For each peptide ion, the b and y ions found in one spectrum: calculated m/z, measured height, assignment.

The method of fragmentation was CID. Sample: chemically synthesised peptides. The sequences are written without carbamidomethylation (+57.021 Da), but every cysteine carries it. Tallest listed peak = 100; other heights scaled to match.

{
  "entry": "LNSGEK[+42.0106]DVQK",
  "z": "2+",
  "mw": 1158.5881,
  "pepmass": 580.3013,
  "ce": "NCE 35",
  "m_z": [228.134, 275.171, 315.166, 372.188, 374.240, 394.711, 423.222, 443.219, 466.738, 489.267, 501.230, 507.249, 523.759, 659.372, 671.336, 786.363, 788.415, 845.436, 885.431, 932.468, 1013.490, 1046.511],
  "ab": [25, 8, 12, 2, 17, 2, 1, 1, 28, 33, 4, 6, 30, 47, 6, 16, 28, 50, 6, 100, 15, 6],
  "annotation": ["b2", "y2", "b3", "b4", "y3", "y6^2", "y7^2", "b8^2", "y8^2", "y4", "b5", "b9^2", "y9^2", "y5", "b6", "b7", "y6", "y7", "b8", "y8", "b9", "y9"]
}

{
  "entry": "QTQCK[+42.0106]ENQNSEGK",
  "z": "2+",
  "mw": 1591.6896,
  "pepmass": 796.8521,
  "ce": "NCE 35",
  "m_z": [230.114, 333.177, 358.172, 409.179, 420.209, 518.203, 534.252, 538.254, 618.270, 630.767, 662.310, 682.299, 688.308, 695.289, 723.799, 732.823, 776.353, 905.396, 931.394, 1059.452, 1075.501, 1173.495, 1235.532, 1260.527, 1363.591, 1389.570, 1446.591],
  "ab": [3, 21, 5, 1, 33, 12, 46, 4, 52, 4, 31, 56, 9, 2, 2, 17, 100, 80, 4, 6, 31, 8, 40, 4, 1, 4, 3],
  "annotation": ["b2", "y3", "b3", "b6^2", "y4", "b4", "y5", "y9^2", "y10^2", "b10^2", "y6", "y11^2", "b5", "b11^2", "b12^2", "y12^2", "y7", "y8", "b7", "b8", "y9", "b9", "y10", "b10", "y11", "b11", "b12"]
}

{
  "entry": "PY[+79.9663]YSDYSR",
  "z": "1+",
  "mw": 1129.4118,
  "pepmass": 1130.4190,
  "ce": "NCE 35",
  "m_z": [341.090, 425.214, 504.153, 540.241, 591.185, 627.273, 706.212, 790.337, 869.275, 956.307, 1033.366],
  "ab": [5, 100, 13, 11, 6, 8, 22, 18, 10, 6, 19],
  "annotation": ["b2", "y3", "b3", "y4", "b4", "y5", "b5", "y6", "b6", "b7", "y7"]
}

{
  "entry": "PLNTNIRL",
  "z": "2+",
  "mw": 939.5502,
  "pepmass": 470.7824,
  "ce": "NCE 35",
  "m_z": [211.144, 288.203, 325.187, 365.714, 401.287, 405.235, 426.235, 515.330, 540.278, 616.378, 653.362, 730.421, 809.463, 843.505],
  "ab": [24, 7, 13, 2, 6, 27, 5, 10, 2, 21, 2, 100, 3, 12],
  "annotation": ["b2", "y2", "b3", "y6^2", "y3", "b7^2", "b4", "y4", "b5", "y5", "b6", "y6", "b7", "y7"]
}

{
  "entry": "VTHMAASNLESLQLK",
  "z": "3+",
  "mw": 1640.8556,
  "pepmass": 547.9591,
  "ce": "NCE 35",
  "m_z": [260.197, 294.689, 359.211, 388.255, 406.690, 415.753, 463.232, 469.223, 472.774, 501.340, 516.290, 527.753, 540.260, 571.269, 588.372, 611.297, 627.811, 652.848, 691.840, 698.329, 717.414, 721.377, 748.382, 812.372, 830.498, 925.456],
  "ab": [8, 1, 4, 12, 20, 16, 50, 2, 6, 17, 6, 42, 2, 9, 90, 8, 4, 1, 17, 6, 100, 2, 17, 24, 9, 9],
  "annotation": ["y2", "y5^2", "y6^2", "y3", "b8^2", "y7^2", "b9^2", "b4", "y8^2", "y4", "y9^2", "b10^2", "b5", "b11^2", "y5", "b6", "b12^2", "y12^2", "b13^2", "b7", "y6", "y13^2", "b14^2", "b8", "y7", "b9"]
}

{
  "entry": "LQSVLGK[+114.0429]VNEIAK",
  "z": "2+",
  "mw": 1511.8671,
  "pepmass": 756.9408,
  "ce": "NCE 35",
  "m_z": [218.150, 242.150, 329.182, 331.234, 428.250, 460.277, 486.777, 541.334, 543.319, 574.320, 592.854, 598.356, 636.370, 673.388, 683.888, 700.399, 840.494, 915.526, 939.562, 972.547, 1053.605, 1085.631, 1182.648, 1184.700, 1271.732, 1295.732, 1366.769],
  "ab": [2, 8, 5, 5, 4, 5, 3, 4, 11, 24, 3, 3, 37, 29, 2, 33, 11, 16, 12, 100, 3, 55, 5, 12, 35, 9, 6],
  "annotation": ["y2", "b2", "b3", "y3", "b4", "y4", "y8^2", "b5", "y9^2", "y5", "y10^2", "b6", "y11^2", "y6", "b12^2", "y12^2", "b7", "y7", "b8", "y8", "b9", "y9", "b10", "y10", "y11", "b11", "b12"]
}

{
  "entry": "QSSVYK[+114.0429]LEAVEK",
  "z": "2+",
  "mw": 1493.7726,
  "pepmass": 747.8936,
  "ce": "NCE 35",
  "m_z": [216.098, 276.155, 303.130, 344.697, 375.224, 402.198, 404.203, 446.261, 460.745, 465.766, 525.267, 547.298, 560.785, 565.262, 575.304, 596.832, 610.320, 640.348, 674.841, 683.864, 688.388, 807.400, 920.484, 930.525, 1049.526, 1093.589, 1120.563, 1192.657, 1219.632, 1279.689, 1348.674, 1366.721],
  "ab": [4, 23, 1, 3, 16, 12, 3, 29, 14, 5, 6, 60, 11, 16, 45, 11, 4, 26, 29, 98, 100, 11, 2, 46, 9, 45, 6, 4, 11, 12, 9, 4],
  "annotation": ["b2", "y2", "b3", "y6^2", "y3", "b4", "b6^2", "y4", "b7^2", "y7^2", "b8^2", "y8^2", "b9^2", "b5", "y5", "y9^2", "b10^2", "y10^2", "b11^2", "y11^2", "y6", "b6", "b7", "y7", "b8", "y8", "b9", "y9", "b10", "y10", "b11", "y11"]
}

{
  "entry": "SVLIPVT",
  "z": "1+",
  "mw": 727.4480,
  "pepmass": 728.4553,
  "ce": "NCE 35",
  "m_z": [300.192, 316.187, 413.276, 429.271, 542.355, 609.397],
  "ab": [17, 100, 32, 4, 5, 24],
  "annotation": ["b3", "y3", "b4", "y4", "y5", "b6"]
}

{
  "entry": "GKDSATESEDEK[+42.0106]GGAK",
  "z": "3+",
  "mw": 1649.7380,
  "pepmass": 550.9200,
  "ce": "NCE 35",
  "m_z": [186.124, 194.595, 218.150, 251.653, 275.171, 280.637, 301.151, 316.174, 332.193, 345.159, 373.688, 388.183, 438.209, 453.196, 459.220, 481.725, 502.298, 510.709, 560.267, 575.231, 596.770, 631.341, 632.289, 660.284, 675.805, 688.794, 689.310, 717.305, 733.318, 746.368, 752.824, 776.342, 875.411, 905.385, 962.443, 1020.412, 1149.454],
  "ab": [11, 1, 3, 2, 8, 1, 4, 7, 57, 9, 28, 9, 12, 43, 17, 47, 67, 35, 9, 8, 25, 54, 19, 32, 12, 28, 43, 8, 18, 100, 37, 13, 12, 13, 17, 5, 1],
  "annotation": ["b2", "b4^2", "y2", "y5^2", "y3", "b6^2", "b3", "y6^2", "y4", "b7^2", "y7^2", "b4", "y8^2", "b9^2", "b5", "y9^2", "y5", "b10^2", "b6", "b11^2", "y11^2", "y6", "y12^2", "b12^2", "y13^2", "b13^2", "b7", "b14^2", "y14^2", "y7", "b15^2", "b8", "y8", "b9", "y9", "b10", "b11"]
}

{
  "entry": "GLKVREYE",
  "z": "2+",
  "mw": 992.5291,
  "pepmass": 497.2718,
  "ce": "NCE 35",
  "m_z": [148.060, 171.113, 299.208, 311.124, 342.214, 348.172, 398.276, 412.219, 423.745, 468.761, 554.377, 596.267, 683.420, 695.336, 823.431, 846.483],
  "ab": [2, 4, 2, 12, 3, 1, 15, 100, 23, 8, 5, 32, 14, 69, 25, 8],
  "annotation": ["y1", "b2", "b3", "y2", "b6^2", "y5^2", "b4", "y6^2", "b7^2", "y7^2", "b5", "y4", "b6", "y5", "y6", "b7"]
}

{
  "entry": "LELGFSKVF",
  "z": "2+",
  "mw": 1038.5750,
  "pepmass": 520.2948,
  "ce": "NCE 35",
  "m_z": [166.086, 243.134, 265.155, 356.218, 388.221, 393.250, 399.231, 413.239, 437.755, 480.282, 560.308, 627.350, 647.340, 684.372, 775.435, 797.456, 874.503, 926.498],
  "ab": [13, 60, 11, 17, 2, 5, 11, 7, 18, 19, 9, 14, 4, 47, 24, 100, 43, 2],
  "annotation": ["y1", "b2", "y2", "b3", "b7^2", "y3", "y7^2", "b4", "b8^2", "y4", "b5", "y5", "b6", "y6", "b7", "y7", "b8", "y8"]
}

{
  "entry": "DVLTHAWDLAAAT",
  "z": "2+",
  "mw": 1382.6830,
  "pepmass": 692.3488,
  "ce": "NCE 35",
  "m_z": [333.177, 561.288, 597.301, 632.820, 823.410, 938.437, 1051.521, 1122.558, 1193.595],
  "ab": [3, 8, 62, 100, 4, 3, 9, 14, 11],
  "annotation": ["y4", "y6", "b11^2", "b12^2", "b7", "b8", "b9", "b10", "b11"]
}